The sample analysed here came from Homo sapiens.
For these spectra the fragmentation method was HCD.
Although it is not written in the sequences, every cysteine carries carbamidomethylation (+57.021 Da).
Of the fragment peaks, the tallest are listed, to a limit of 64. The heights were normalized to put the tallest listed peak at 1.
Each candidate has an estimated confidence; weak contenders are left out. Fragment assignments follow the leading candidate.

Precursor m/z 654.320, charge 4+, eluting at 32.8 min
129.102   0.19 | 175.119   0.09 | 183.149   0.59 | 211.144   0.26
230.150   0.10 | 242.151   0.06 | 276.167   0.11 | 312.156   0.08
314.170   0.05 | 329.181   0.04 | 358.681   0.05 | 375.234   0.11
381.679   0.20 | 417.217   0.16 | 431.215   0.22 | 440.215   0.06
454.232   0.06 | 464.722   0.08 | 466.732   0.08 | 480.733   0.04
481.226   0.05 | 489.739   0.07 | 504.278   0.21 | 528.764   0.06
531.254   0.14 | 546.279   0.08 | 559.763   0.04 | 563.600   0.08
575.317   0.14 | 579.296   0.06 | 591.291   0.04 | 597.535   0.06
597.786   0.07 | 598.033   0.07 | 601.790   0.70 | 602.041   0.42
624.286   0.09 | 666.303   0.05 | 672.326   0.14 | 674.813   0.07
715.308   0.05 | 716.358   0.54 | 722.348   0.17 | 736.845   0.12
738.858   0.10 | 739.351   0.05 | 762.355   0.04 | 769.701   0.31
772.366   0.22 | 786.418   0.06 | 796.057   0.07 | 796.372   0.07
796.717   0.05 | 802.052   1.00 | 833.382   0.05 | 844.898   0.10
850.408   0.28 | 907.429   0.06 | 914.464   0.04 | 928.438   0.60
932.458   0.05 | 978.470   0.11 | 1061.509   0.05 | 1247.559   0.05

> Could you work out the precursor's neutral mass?
Mass (neutral) 2613.251 Da, computed as (m/z − 1.00728) × 4.

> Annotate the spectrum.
{"y1": 175.119, "y4": 504.278, "y6": 716.358, "y6²⁺": 358.681, "y8": 928.438, "y8²⁺": 464.722, "y9²⁺": 528.764, "y10²⁺": 579.296, "y12²⁺": 672.326, "y13²⁺": 736.845, "y14²⁺": 772.366, "y17²⁺": 907.429, "y22³⁺": 769.701, "y23³⁺": 802.052, "y23⁴⁺": 601.790, "b2": 211.144, "b6-H2O": 575.317, "a2": 183.149, "TK internal": 230.150, "PDV internal": 312.156, "PPTSA internal": 454.232, "PPTSAH internal": 591.291, "y23⁴⁺ isotope": 602.041}

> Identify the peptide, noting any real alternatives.
PLPPTSAHGNVAEGETKPDPDVTER 90%